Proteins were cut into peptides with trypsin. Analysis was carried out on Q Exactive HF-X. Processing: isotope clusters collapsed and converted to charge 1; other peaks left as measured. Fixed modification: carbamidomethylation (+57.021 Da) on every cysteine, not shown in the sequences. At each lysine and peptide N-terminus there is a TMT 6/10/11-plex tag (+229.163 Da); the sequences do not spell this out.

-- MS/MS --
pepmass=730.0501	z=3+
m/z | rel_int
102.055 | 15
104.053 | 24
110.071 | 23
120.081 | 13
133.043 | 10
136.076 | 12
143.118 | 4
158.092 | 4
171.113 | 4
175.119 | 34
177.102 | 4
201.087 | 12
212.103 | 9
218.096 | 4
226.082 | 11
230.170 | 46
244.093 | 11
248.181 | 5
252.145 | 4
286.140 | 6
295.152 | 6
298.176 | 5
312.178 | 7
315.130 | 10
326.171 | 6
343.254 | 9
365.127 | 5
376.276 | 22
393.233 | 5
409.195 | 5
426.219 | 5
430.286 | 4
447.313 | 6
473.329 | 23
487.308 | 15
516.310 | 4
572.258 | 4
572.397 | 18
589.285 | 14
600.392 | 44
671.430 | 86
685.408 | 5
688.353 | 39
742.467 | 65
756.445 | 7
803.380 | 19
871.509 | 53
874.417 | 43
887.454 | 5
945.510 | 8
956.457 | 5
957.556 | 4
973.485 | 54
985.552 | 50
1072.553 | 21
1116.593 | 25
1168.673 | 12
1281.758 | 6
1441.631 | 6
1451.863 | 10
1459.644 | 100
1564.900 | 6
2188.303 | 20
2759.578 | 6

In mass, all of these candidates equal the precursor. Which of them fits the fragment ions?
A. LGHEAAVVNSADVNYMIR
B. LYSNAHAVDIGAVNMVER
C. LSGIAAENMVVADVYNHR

LSGIAAENMVVADVYNHR, candidate C.

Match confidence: secure
Peak labels: 102.055 imm(E) | 104.053 imm(M) | 110.071 imm(H) | 136.076 imm(Y) | 143.118 GI-CO internal | 158.092 y1-NH3 | 171.113 GI internal | 175.119 y1 | 201.087 AE internal | 226.082 EN-H2O internal | 230.170 whole tag | 244.093 EN internal | 286.140 VAD internal | 295.152 y2-NH3 | 312.178 y2 | 315.130 AEN internal | 343.254 b1 | 409.195 y3-NH3 | 426.219 y3 | 430.286 b2 | 487.308 b3 | 572.258 y4-NH3 | 572.397 a4 | 589.285 y4 | 600.392 b4 | 671.430 b5 | 688.353 y5 | 742.467 b6 | 803.380 y6 | 871.509 b7 | 874.417 y7 | 956.457 y8-NH3 | 957.556 a8 | 973.485 y8 | 985.552 b8 | 1072.553 y9 | 1116.593 b9